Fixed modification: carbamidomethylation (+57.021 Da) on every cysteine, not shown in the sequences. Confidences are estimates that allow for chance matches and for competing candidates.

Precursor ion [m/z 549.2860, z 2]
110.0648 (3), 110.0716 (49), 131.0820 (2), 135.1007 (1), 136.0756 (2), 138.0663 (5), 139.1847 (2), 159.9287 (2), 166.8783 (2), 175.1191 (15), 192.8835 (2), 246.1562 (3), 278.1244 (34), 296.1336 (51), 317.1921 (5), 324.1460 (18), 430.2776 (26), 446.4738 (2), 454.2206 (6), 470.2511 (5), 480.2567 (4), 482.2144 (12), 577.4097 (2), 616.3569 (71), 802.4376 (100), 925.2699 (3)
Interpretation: SAHWWLAAR (almost certain, 99%)
PTMs: none; Formula: C52H72N16O11; Calculated mass: 1096.5566 Da; Precursor mass error: +0.7 ppm; Share of listed intensity explained: 93%; Backbone bonds with an ion: 7 of 8; From protein: NCK-interacting protein with SH3 domain (NCKIPSD, Q9NZQ3); Organism: Homo sapiens; Precursor neutral mass: 1096.557 Da; Order not fixed by the main ion series: S1-A2
Fragment matches:
- immonium H, 110.0716
- a2, 131.0820
- y1, 175.1191
- y2, 246.1562
- b3-H2O, 278.1244
- b3, 296.1336
- y3, 317.1921
- int HW, 324.1460
- y4, 430.2776
- a4, 454.2206
- y7(2+), 470.2511
- b4, 482.2144
- y5, 616.3569
- y6, 802.4376

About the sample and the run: Sample: Homo sapiens. The technique used to fragment the peptides was HCD.